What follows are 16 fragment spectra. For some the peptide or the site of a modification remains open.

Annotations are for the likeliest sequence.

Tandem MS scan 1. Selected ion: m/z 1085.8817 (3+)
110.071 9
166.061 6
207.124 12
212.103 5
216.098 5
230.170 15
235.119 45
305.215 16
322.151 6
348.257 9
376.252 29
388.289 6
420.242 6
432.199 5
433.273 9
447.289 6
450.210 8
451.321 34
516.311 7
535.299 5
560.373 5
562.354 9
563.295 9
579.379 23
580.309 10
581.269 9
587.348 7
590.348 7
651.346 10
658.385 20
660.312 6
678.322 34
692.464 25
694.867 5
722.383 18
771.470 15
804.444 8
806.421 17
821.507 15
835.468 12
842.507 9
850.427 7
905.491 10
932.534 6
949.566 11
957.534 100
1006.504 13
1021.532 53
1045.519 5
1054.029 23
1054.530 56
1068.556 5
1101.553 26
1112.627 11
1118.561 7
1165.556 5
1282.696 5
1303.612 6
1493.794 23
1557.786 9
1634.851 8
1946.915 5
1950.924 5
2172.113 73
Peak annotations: 451.321 is y1+, 579.379 is y2+, 692.464 is y3+, 821.507 is y4+, 949.566 is y5+, 1112.627 is y6+, 1557.786 is y10+, 376.252 is b1+, 433.273 is b2+, 580.309 is b3+, 651.346 is b4+, 722.383 is b5+, 835.468 is b6+, 1021.532 is b8+, 562.354 is y2-NH3+, 932.534 is y5-NH3+, 1282.696 is y8-CH4SO+, 1493.794 is y10-CH4SO+, 516.311 is b3-CH4SO+, 587.348 is b4-CH4SO+, 658.385 is b5-CH4SO+, 771.470 is b6-CH4SO+, 842.507 is b7-CH4SO+, 957.534 is b8-CH4SO+, 1634.851 is b14-CH4SO+, 348.257 is a1+, 322.151 is PHS internal, 450.210 is PHSQ internal, 563.295 is PHSQL internal, 678.322 is PHSQLD internal, 110.071 is imm(H), 305.215 is cleaved tag
Call: [TMTpro]-AGM[Oxidation]AAIADPHSQLDPNSM[Oxidation]YQELQK[TMTpro] - 99%
Elemental formula: C127[13C]14H225N33[15N]4O46S2 | Monoisotopic mass: 3254.6197 Da | Mass error: +1.1 ppm | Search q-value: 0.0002 | Taxon: Mus musculus | Precursor neutral mass: 3254.623 Da

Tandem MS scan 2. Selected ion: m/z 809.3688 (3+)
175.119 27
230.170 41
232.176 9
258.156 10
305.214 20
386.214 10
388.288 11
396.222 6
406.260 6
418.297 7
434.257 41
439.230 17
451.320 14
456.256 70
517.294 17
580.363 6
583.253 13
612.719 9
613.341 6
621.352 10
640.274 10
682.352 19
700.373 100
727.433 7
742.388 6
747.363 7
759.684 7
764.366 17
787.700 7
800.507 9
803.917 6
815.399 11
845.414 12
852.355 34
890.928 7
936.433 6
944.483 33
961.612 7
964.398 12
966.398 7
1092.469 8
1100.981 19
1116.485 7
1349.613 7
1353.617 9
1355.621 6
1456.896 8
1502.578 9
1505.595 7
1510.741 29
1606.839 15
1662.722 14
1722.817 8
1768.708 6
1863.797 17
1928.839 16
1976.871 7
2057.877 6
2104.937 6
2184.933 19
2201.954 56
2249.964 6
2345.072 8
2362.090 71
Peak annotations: 175.119 is y1+, 764.366 is y6+, 434.257 is b1+, 583.253 is b2+, 640.274 is b3+, 852.355 is b5+, 966.398 is b6+, 1662.722 is b9+, 1863.797 is b11+, 1976.871 is b12+, 2104.937 is b13+, 258.156 is y2-CH4SO+, 386.214 is y3-CH4SO+, 613.341 is y5-CH4SO+, 700.373 is y6-CH4SO+, 815.399 is y7-CH4SO+, 964.398 is y8-CH4SO+, 1510.741 is y10-CH4SO+, 1722.817 is y12-CH4SO+, 1928.839 is y14-CH4SO+, 406.260 is a1+, 305.214 is cleaved tag
Call: [+304.2071]-EC[+45.9877]GPDNK[+304.2071]C[+45.9877]DSNLQM[+15.9949]R - 90%
Taxon: Mus musculus | Precursor neutral mass: 2425.085 Da

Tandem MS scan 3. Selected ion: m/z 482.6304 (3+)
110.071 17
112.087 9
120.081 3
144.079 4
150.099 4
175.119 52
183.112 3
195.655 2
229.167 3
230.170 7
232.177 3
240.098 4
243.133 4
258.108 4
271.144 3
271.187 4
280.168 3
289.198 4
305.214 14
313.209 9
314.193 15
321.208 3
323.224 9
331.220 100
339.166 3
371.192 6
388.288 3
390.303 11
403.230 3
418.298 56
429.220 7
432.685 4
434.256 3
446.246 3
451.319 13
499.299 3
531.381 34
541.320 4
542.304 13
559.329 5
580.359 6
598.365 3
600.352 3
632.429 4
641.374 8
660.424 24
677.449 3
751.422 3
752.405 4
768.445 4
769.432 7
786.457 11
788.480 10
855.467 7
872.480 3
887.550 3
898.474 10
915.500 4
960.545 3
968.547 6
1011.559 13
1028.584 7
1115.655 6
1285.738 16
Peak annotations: 175.119 is y1+, 331.220 is y2+, 446.246 is y3+, 559.329 is y4+, 280.168 is y4++, 786.457 is y6+, 915.500 is y7+, 1028.584 is y8+, 418.298 is b1+, 531.381 is b2+, 660.424 is b3+, 788.480 is b4+, 887.550 is b5+, 1115.655 is b7+, 313.209 is y2-H2O+, 314.193 is y2-NH3+, 429.220 is y3-NH3+, 541.320 is y4-H2O+, 542.304 is y4-NH3+, 641.374 is y5-NH3+, 768.445 is y6-H2O+, 769.432 is y6-NH3+, 898.474 is y7-NH3+, 1011.559 is y8-NH3+, 390.303 is a1+, 632.429 is a3+, 240.098 is EQ-H2O internal, 243.133 is IE internal, 258.108 is EQ internal, 371.192 is IEQ internal, 112.087 is imm(R-NH3), 305.214 is cleaved tag
Call: [TMTpro]-IIEQVLDRR - 99%
Elemental formula: C57[13C]7H113N17[15N]2O18 | Monoisotopic mass: 1444.8687 Da | Mass error: +0.5 ppm | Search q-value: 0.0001 | Taxon: Mus musculus | Precursor neutral mass: 1444.869 Da

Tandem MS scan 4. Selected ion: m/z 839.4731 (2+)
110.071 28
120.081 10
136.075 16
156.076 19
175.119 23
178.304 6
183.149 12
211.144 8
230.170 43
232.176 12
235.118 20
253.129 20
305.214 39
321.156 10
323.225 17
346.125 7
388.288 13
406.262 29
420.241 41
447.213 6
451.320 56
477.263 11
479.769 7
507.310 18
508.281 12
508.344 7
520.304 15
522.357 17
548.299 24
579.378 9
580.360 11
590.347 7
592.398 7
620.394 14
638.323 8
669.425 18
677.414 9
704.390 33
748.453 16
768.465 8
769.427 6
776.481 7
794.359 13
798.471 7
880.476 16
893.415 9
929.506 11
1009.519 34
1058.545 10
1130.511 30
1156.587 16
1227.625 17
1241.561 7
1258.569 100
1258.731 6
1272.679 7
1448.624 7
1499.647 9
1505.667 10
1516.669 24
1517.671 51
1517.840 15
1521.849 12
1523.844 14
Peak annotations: 451.320 is y1+, 522.357 is y2+, 669.425 is y3+, 798.471 is y4+, 929.506 is y5+, 1058.545 is y6+, 1272.679 is y8+, 406.262 is b1+, 507.310 is b2+, 620.394 is b3+, 880.476 is b5+, 1009.519 is b6+, 1156.587 is b7+, 1227.625 is b8+, 592.398 is a3+, 120.081 is imm(F), 305.214 is cleaved tag
Call: [TMTpro]-TTLEMEFAK[TMTpro] - 99%
Elemental formula: C63[13C]14H126N12[15N]4O22S | Monoisotopic mass: 1676.9304 Da | Mass error: +0.7 ppm | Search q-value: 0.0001 | Taxon: Mus musculus | Precursor neutral mass: 1676.932 Da

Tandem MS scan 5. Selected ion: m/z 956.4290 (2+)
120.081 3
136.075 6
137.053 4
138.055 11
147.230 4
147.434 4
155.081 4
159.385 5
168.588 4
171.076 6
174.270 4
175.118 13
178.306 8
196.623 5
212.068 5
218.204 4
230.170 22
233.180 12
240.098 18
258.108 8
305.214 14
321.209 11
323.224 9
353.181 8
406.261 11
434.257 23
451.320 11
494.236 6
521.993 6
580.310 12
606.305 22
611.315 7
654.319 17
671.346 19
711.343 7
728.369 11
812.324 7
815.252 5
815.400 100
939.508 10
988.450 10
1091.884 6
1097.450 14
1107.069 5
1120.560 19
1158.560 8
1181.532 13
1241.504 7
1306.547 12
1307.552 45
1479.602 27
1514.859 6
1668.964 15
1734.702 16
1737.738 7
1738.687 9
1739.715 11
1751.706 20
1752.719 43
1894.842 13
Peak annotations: 175.118 is y1+, 671.346 is y7+, 728.369 is y8+, 815.400 is y9+, 1306.547 is y14+, 434.257 is b1+, 606.305 is b3+, 812.324 is b5+, 1097.450 is b8+, 1241.504 is b10+, 1737.738 is b16+, 654.319 is y7-NH3+, 711.343 is y8-NH3+, 406.261 is a1+, 353.181 is PPGT internal, 305.214 is cleaved tag
Call: [+304.2071]-EGDC[+45.9877]GLGDSGPPGTSGR - 90%
Taxon: Mus musculus | Precursor neutral mass: 1910.843 Da

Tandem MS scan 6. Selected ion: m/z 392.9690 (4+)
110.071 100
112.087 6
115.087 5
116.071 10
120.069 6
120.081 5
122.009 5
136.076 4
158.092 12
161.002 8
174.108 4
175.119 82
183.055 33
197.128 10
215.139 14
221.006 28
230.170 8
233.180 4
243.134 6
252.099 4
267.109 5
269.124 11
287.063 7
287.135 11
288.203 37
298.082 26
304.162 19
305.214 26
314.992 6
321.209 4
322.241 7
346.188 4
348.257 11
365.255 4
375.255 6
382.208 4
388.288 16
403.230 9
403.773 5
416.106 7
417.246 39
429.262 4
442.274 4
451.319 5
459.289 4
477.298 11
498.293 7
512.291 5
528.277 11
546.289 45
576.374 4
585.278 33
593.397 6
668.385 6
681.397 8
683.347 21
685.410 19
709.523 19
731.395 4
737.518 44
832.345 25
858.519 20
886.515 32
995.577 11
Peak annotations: 175.119 is y1+, 304.162 is y2+, 417.246 is y3+, 546.289 is y4+, 683.347 is y5+, 832.345 is y6+, 737.518 is b1+, 886.515 is b2+, 512.291 is b3++, 158.092 is y1-NH3+, 287.135 is y2-NH3+, 528.277 is y4-H2O+, 709.523 is a1+, 858.519 is a2+, 995.577 is a3+, 215.139 is EI-CO internal, 243.134 is EI internal, 267.109 is HE internal, 287.063 is C[+45.9877]H internal, 416.106 is C[+45.9877]HE internal, 110.071 is imm(H), 112.087 is imm(R-NH3), 305.214 is cleaved tag
Call: [+304.2071]-K[+304.2071]C[+45.9877]HEIER - 90%
Taxon: Mus musculus | Precursor neutral mass: 1567.847 Da

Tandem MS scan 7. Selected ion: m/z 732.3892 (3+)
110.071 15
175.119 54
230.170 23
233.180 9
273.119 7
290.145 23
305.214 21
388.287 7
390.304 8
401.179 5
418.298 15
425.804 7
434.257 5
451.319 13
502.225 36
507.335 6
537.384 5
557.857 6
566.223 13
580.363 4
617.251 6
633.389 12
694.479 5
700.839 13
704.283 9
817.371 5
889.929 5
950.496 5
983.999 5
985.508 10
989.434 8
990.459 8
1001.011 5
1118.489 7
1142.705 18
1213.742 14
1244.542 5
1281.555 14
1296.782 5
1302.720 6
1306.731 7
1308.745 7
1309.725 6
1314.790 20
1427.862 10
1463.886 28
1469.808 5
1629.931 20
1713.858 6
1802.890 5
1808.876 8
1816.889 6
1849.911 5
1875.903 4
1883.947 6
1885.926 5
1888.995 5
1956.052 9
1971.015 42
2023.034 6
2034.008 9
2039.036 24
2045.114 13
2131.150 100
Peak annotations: 175.119 is y1+, 290.145 is y2+, 566.223 is y4+, 418.298 is b1+, 425.804 is b2++, 507.335 is b3++, 1142.705 is b4+, 1213.742 is b5+, 1314.790 is b6+, 1427.862 is b7+, 1629.931 is b9+, 273.119 is y2-NH3+, 401.179 is y3-H2O+, 502.225 is y4-CH4SO+, 617.251 is y5-CH4SO+, 704.283 is y6-CH4SO+, 817.371 is y7-CH4SO+, 1118.489 is y10-CH4SO+, 1281.555 is y11-CH4SO+, 1713.858 is y12-CH4SO+, 1296.782 is b6-H2O+, 1888.995 is b11-NH3+, 390.304 is a1+, 305.214 is cleaved tag
Call: [TMTpro]-LK[TMTpro]YEATISDM[Oxidation]EDR - 99%
Elemental formula: C82[13C]14H157N19[15N]4O32S | Monoisotopic mass: 2194.1437 Da | Mass error: +1.0 ppm | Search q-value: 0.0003 | Taxon: Mus musculus | Precursor neutral mass: 2194.146 Da

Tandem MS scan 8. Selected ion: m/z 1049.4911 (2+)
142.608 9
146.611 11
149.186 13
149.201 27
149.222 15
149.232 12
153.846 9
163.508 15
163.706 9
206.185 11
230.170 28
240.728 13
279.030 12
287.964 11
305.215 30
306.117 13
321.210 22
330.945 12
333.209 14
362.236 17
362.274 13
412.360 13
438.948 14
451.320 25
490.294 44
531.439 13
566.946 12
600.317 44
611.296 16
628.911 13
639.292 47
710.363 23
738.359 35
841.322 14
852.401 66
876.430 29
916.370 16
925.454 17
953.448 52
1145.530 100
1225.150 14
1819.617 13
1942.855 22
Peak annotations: 451.320 is y1+, 600.317 is y2+, 876.430 is y4+, 1145.530 is y7+, 362.236 is b1+, 490.294 is b2+, 639.292 is b3+, 738.359 is b4+, 852.401 is b5+, 953.448 is b6+, 611.296 is a3+, 710.363 is a4+, 925.454 is a6+, 305.215 is cleaved tag
Call: [+304.2071]-GQC[+45.9877]VNTPGDFEC[+45.9877]K[+304.2071] - 90%
Taxon: Mus musculus | Precursor neutral mass: 2096.968 Da

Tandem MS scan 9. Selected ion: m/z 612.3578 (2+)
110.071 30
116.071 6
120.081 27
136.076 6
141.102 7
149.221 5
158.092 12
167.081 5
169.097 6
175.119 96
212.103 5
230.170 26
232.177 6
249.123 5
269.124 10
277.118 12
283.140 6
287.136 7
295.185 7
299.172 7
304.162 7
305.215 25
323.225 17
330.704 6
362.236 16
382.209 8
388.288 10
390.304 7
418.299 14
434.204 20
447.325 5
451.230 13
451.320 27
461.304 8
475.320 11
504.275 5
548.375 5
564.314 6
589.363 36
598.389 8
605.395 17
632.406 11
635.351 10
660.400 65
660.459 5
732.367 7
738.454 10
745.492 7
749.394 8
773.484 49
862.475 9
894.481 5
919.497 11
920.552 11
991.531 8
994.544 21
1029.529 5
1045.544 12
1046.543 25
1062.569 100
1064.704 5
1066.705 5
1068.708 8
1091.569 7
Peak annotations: 175.119 is y1+, 304.162 is y2+, 451.230 is y3+, 564.314 is y4+, 635.351 is y5+, 749.394 is y6+, 862.475 is y7+, 362.236 is b1+, 475.320 is b2+, 589.363 is b3+, 660.400 is b4+, 773.484 is b5+, 920.552 is b6+, 158.092 is y1-NH3+, 287.136 is y2-NH3+, 434.204 is y3-NH3+, 732.367 is y6-NH3+, 447.325 is a2+, 632.406 is a4+, 745.492 is a5+, 249.123 is FE-CO internal, 277.118 is FE internal, 299.172 is INA internal, 120.081 is imm(F), 305.215 is cleaved tag
Call: [TMTpro]-GINAIFER - 99%
Elemental formula: C49[13C]7H91N13[15N]2O15 | Monoisotopic mass: 1222.6995 Da | Mass error: +1.3 ppm | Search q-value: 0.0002 | Precursor neutral mass: 1222.701 Da

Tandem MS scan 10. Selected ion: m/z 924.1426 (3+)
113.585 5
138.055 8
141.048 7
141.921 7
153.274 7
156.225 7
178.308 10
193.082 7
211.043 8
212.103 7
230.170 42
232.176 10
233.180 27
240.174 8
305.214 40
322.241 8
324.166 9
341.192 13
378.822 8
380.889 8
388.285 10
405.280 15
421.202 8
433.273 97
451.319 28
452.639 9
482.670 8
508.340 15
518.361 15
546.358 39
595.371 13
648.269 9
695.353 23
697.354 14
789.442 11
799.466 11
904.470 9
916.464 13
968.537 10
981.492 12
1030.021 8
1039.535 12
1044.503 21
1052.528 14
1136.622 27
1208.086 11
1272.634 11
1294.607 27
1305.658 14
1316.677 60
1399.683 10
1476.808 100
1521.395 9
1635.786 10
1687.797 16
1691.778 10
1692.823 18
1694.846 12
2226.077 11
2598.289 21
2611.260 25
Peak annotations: 451.319 is y1+, 508.340 is y2+, 595.371 is y3+, 968.537 is y7+, 1136.622 is y9+, 1476.808 is y12+, 433.273 is b1+, 546.358 is b2+, 695.353 is b3+, 1294.607 is b9+, 1030.021 is y18-NH3++, 405.280 is a1+, 518.361 is a2+, 341.192 is PSR internal, 305.214 is cleaved tag
Call: [+304.2071]-QIC[+45.9877]LDGAQDPSRPAGSQTSGK[+304.2071] - 90%
Taxon: Mus musculus | Precursor neutral mass: 2769.406 Da

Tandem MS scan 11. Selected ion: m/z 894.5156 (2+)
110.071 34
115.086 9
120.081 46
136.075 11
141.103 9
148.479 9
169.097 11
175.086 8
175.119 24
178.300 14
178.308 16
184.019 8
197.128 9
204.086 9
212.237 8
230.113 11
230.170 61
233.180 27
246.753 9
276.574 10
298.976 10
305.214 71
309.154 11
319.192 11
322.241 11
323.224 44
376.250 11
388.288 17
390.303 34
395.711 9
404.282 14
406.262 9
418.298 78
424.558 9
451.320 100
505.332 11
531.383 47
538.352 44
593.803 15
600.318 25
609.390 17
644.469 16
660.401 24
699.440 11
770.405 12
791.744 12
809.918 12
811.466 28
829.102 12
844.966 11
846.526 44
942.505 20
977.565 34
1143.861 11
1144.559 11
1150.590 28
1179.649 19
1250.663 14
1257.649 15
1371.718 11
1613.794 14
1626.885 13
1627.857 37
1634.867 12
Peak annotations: 451.320 is y1+, 538.352 is y2+, 609.390 is y3+, 811.466 is y4+, 942.505 is y5+, 1144.559 is y7+, 1257.649 is y8+, 418.298 is b1+, 531.383 is b2+, 644.469 is b3+, 846.526 is b5+, 977.565 is b6+, 1179.649 is b7+, 390.303 is a1+, 305.214 is cleaved tag
Call: [TMTpro]-LLLSDMW[Oxidation]ASK[TMTpro] - 75%; or [TMTpro]-LLLSDM[Oxidation]WASK[TMTpro] - 20%
The site of the modification is ambiguous.
Taxon: Mus musculus | Precursor neutral mass: 1787.017 Da

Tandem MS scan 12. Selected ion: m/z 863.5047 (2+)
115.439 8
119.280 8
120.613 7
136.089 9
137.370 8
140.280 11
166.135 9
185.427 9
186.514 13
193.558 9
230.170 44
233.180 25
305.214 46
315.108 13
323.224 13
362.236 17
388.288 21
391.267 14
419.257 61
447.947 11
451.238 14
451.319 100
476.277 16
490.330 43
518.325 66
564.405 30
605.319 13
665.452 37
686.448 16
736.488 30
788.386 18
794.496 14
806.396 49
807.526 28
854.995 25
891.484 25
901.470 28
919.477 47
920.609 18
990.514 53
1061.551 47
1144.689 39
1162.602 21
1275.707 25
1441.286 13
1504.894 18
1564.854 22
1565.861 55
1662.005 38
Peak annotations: 451.319 is y1+, 564.405 is y2+, 665.452 is y3+, 736.488 is y4+, 807.526 is y5+, 920.609 is y6+, 362.236 is b1+, 476.277 is b2+, 605.319 is b3+, 806.396 is b5+, 919.477 is b6+, 990.514 is b7+, 1061.551 is b8+, 1162.602 is b9+, 788.386 is b5-H2O+, 901.470 is b6-H2O+, 891.484 is a6+, 854.995 is prec-NH3++, 305.214 is cleaved tag
Call: [TMTpro]-GNENSLAATLK[TMTpro] - 99%
Elemental formula: C62[13C]14H130N16[15N]4O24 | Monoisotopic mass: 1724.9918 Da | Mass error: +1.8 ppm | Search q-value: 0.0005 | Taxon: Mus musculus | Precursor neutral mass: 1724.995 Da

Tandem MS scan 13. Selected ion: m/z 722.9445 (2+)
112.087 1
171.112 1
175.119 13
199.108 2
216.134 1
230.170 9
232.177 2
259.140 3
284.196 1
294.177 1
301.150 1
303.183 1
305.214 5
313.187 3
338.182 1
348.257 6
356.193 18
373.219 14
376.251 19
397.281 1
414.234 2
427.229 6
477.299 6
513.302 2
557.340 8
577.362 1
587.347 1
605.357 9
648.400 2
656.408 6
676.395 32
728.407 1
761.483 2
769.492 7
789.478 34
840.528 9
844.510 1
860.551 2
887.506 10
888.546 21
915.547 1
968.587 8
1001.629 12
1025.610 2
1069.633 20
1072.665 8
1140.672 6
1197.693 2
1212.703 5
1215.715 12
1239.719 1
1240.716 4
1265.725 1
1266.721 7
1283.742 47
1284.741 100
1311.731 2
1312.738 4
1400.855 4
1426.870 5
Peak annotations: 175.119 is y1+, 373.219 is y3+, 557.340 is y5+, 656.408 is y6+, 769.492 is y7+, 840.528 is y8+, 968.587 is y9+, 1069.633 is y10+, 376.251 is b1+, 477.299 is b2+, 605.357 is b3+, 676.395 is b4+, 789.478 is b5+, 888.546 is b6+, 1001.629 is b7+, 1072.665 is b8+, 259.140 is y2-NH3+, 356.193 is y3-NH3+, 427.229 is y4-NH3+, 587.347 is b3-H2O+, 348.257 is a1+, 577.362 is a3+, 648.400 is a4+, 761.483 is a5+, 860.551 is a6+, 171.112 is PT-CO internal, 199.108 is PT internal, 284.196 is ALV internal, 301.150 is TQA internal, 313.187 is QAL internal, 397.281 is ALVL internal, 414.234 is TQAL internal, 112.087 is imm(R-NH3), 305.214 is cleaved tag
Call: [TMTpro]-ATQALVLAPTR - 99%
Elemental formula: C58[13C]7H114N16[15N]2O18 | Monoisotopic mass: 1443.8734 Da | Mass error: +0.7 ppm | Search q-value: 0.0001 | Taxon: Mus musculus | Precursor neutral mass: 1443.874 Da

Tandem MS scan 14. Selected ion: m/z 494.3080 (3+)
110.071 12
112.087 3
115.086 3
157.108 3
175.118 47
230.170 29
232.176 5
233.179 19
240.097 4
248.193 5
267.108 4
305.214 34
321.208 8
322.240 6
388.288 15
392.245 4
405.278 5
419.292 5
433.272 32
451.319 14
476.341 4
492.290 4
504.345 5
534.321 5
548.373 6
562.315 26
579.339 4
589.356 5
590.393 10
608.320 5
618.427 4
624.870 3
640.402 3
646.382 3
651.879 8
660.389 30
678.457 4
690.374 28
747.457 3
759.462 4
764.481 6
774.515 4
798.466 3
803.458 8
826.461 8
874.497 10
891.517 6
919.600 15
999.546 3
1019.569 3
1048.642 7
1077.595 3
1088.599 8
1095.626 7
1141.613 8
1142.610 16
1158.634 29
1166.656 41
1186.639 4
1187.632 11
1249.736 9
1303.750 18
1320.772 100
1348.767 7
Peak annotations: 175.118 is y1+, 678.457 is y3+, 919.600 is y5+, 1048.642 is y6+, 433.272 is b1+, 562.315 is b2+, 690.374 is b3+, 803.458 is b4+, 874.497 is b5+, 157.108 is y1-H2O+, 590.393 is y2-NH3+, 774.515 is y4-NH3+, 405.278 is a1+, 534.321 is a2+, 112.087 is imm(R-NH3), 305.214 is cleaved tag
Call: [TMTpro]-QEQIAK[TMTpro]R - 99%
Elemental formula: C52[13C]14H115N15[15N]4O18 | Monoisotopic mass: 1479.9019 Da | Mass error: +0.2 ppm | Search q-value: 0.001 | Taxon: Mus musculus | Precursor neutral mass: 1479.902 Da

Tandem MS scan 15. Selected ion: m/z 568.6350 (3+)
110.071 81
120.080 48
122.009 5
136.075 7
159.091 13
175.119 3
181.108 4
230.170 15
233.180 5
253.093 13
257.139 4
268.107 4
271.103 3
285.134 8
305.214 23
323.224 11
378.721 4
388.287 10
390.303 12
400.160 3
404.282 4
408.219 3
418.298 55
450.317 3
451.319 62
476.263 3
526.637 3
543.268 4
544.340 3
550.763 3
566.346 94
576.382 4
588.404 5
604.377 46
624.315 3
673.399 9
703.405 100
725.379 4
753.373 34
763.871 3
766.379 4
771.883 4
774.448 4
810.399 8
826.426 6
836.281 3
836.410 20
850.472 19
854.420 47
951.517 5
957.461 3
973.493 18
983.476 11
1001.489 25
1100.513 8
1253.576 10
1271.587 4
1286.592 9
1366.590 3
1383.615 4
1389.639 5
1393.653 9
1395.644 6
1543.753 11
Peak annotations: 451.319 is y1+, 566.346 is y2+, 703.405 is y3+, 850.472 is y4+, 951.517 is y5+, 476.263 is y5++, 1100.513 is y6+, 550.763 is y6++, 1286.592 is y7+, 418.298 is b1+, 604.377 is b2+, 753.373 is b3+, 854.420 is b4+, 1001.489 is b5+, 1253.576 is b7+, 836.410 is b4-H2O+, 983.476 is b5-H2O+, 390.303 is a1+, 576.382 is a2+, 725.379 is a3+, 826.426 is a4+, 973.493 is a5+, 253.093 is HD internal, 257.139 is FH-CO internal, 285.134 is FH internal, 400.160 is FHD internal, 110.071 is imm(H), 120.080 is imm(F), 159.091 is imm(W), 305.214 is cleaved tag
Call: [+304.2071]-LWC[+45.9877]TFHDK[+304.2071] - 90%
Taxon: Mus musculus | Precursor neutral mass: 1702.883 Da

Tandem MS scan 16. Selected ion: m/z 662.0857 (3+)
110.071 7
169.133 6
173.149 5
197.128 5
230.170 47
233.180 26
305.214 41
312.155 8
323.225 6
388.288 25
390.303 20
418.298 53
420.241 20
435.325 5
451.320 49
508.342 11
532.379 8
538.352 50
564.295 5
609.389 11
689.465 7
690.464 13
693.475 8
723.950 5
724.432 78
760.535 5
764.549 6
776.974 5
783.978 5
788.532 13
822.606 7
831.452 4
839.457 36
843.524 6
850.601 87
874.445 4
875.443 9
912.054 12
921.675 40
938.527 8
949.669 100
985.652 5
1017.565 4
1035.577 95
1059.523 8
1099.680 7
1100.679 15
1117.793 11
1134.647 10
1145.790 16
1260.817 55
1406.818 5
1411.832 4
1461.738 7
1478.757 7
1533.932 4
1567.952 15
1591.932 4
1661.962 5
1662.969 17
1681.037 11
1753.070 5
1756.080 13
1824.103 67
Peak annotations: 451.320 is y1+, 538.352 is y2+, 724.432 is y3+, 839.457 is y4+, 938.527 is y5+, 1035.577 is y6+, 1134.647 is y7+, 783.978 is y8++, 418.298 is b1+, 850.601 is b2+, 949.669 is b3+, 1145.790 is b5+, 1260.817 is b6+, 723.950 is b7++, 1533.932 is b8+, 1017.565 is y6-H2O+, 390.303 is a1+, 822.606 is a2+, 921.675 is a3+, 1117.793 is a5+, 169.133 is VP-CO internal, 197.128 is VP internal, 312.155 is PVD internal, 532.379 is K[TMTpro]V internal, 305.214 is cleaved tag
Call: [TMTpro]-IK[TMTpro]VPVDWSK[TMTpro] - 99%
Elemental formula: C75[13C]21H157N15[15N]6O22 | Monoisotopic mass: 1983.2339 Da | Mass error: +0.7 ppm | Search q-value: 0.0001 | Taxon: Mus musculus | Precursor neutral mass: 1983.235 Da

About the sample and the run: Sample species: Mus musculus. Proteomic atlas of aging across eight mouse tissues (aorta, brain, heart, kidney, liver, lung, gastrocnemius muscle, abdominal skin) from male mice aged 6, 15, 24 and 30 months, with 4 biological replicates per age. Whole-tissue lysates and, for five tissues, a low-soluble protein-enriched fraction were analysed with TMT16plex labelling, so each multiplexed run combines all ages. Protein cleavage by trypsin. Mass spectrometer: Orbitrap Fusion Lumos.